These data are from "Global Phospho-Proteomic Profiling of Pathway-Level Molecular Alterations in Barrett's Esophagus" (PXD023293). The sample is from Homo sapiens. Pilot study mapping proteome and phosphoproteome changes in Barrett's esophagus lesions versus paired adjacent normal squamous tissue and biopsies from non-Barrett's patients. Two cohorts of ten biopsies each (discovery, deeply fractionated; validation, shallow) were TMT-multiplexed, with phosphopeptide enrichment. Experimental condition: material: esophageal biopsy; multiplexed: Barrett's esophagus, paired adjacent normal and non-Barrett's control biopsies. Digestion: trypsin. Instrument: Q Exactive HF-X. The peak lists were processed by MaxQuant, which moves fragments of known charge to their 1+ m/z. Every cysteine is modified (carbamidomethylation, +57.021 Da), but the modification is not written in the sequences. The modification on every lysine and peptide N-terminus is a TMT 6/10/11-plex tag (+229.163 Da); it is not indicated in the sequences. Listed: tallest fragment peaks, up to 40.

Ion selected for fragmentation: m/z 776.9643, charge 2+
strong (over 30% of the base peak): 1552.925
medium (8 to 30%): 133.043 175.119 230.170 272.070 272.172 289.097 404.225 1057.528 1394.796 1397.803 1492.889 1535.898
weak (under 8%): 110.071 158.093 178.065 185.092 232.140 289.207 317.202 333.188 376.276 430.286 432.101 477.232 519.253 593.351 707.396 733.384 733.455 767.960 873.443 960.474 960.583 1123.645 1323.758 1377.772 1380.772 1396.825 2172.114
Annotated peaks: y1-NH3 = 158.093 | y1 = 175.119 | cleaved tag = 230.170 | a1 = 289.207 | b1 = 317.202 | b2 = 430.286 | b3 = 593.351 | b4 = 707.396 | y5 = 733.455 | precursor-H2O++ = 767.960 | y7 = 960.583 | y8 = 1123.645 | precursor = 1552.925
Candidates, best first:
1. SLYNLGGSKR (prob. 90%)
Molecular formula: C63[13C]8H119N17[15N]2O19
Calculated monoisotopic mass: 1551.9139 Da
Precursor error: +0.1 ppm
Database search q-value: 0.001
From protein: Keratin, type II cytoskeletal 5 (KRT5, P13647)
Position in protein: 64-73
Organism: Homo sapiens
Order not shown by the fragments: G6-K9